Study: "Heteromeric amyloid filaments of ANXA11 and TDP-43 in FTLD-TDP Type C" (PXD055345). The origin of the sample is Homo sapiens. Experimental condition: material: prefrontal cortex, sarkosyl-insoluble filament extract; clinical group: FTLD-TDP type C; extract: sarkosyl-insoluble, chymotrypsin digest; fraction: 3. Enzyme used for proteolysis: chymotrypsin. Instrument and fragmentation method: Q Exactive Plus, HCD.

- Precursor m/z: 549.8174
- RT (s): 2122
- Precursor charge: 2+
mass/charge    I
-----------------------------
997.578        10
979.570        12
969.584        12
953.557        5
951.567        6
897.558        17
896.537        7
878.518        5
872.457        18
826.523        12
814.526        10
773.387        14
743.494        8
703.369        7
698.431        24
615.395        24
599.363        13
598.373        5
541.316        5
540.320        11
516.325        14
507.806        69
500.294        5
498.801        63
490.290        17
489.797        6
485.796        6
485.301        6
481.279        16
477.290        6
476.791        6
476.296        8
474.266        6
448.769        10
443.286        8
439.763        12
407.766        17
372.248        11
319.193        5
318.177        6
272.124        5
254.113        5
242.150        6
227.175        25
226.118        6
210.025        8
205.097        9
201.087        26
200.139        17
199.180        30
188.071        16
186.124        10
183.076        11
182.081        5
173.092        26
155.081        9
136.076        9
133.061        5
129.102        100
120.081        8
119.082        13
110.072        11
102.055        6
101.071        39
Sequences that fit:
* LLVGNQGVGKN (90%)
Modified residues: none; Monoisotopic mass: 1097.6193 Da; Precursor error: +0.9 ppm; Backbone bonds with an ion: 5 of 10; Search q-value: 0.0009; Protein match: von Willebrand factor A domain-containing protein 8 (VWA8, A3KMH1); Position in protein: 778-788; Measured neutral mass: 1097.620 Da; Cleavage: one end was not made by the enzyme
Fragment matches:
  101.071 Imm-Q
  133.061 y1+
  199.180 a2+
  227.175 b2+
  318.177 y3+
  474.266 y5+
  773.387 y8+
  872.457 y9+